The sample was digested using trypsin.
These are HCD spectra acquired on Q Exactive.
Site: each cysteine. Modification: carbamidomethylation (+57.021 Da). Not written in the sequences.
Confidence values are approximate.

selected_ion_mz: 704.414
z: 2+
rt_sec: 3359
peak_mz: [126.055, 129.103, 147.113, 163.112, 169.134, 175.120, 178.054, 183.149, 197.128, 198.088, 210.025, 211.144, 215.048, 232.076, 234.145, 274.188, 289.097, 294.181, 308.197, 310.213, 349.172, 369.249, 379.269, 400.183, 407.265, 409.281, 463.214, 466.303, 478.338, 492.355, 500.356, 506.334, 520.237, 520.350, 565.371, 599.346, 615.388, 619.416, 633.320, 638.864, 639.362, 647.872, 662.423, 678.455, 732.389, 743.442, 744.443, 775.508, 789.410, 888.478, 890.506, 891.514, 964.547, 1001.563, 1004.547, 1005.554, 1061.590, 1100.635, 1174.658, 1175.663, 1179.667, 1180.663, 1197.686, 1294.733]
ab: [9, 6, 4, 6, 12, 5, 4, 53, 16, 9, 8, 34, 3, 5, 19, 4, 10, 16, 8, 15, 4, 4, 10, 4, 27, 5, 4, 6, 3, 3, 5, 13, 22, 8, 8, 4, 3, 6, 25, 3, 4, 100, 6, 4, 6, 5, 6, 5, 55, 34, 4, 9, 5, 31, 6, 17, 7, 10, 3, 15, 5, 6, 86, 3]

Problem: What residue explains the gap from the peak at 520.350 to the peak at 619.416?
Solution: The gap is 99.066, which matches valine (V), residue mass 99.068.

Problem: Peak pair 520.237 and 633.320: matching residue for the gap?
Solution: That is a gap of 113.083, so it matches leucine or isoleucine (L/I) (residue mass 113.084).

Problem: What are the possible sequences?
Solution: LPPVLVGVLGNDSK
Reliability: 99%

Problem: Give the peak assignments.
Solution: 147.113 is y1+, 234.145 is y2+, 349.172 is y3+, 463.214 is y4+, 520.237 is y5+, 633.320 is y6+, 732.389 is y7+, 789.410 is y8+, 888.478 is y9+, 1001.563 is y10+, 1100.635 is y11+, 1197.686 is y12+, 599.346 is y12++, 1294.733 is y13+, 647.872 is y13++, 211.144 is b2+, 308.197 is b3+, 407.265 is b4+, 520.350 is b5+, 619.416 is b6+, 775.508 is b8+, 129.103 is y1-H2O+, 1179.667 is y12-H2O+, 1180.663 is y12-NH3+, 638.864 is y13-H2O++, 639.362 is y13-NH3++, 183.149 is a2+, 379.269 is a4+, 492.355 is a5+, 169.134 is internal PV-CO, 197.128 is internal PV, 294.181 is internal PPV, 310.213 is internal PVL, 369.249 is internal VLVG, 400.183 is internal LGND, 409.281 is internal PVLV, 466.303 is internal PVLVG, 506.334 is internal PPVLV, 565.371 is internal PVLVGV
Probable second peptide in the scan: ACGLNFQDLIVR (2+, m/z 703.37): 175.120 is y1+, 232.076 is b2+, 274.188 is y2+, 289.097 is b3+, 500.356 is y4+, 743.442 is y6+, 890.506 is y7+, 1004.547 is y8+, 1174.658 is y10+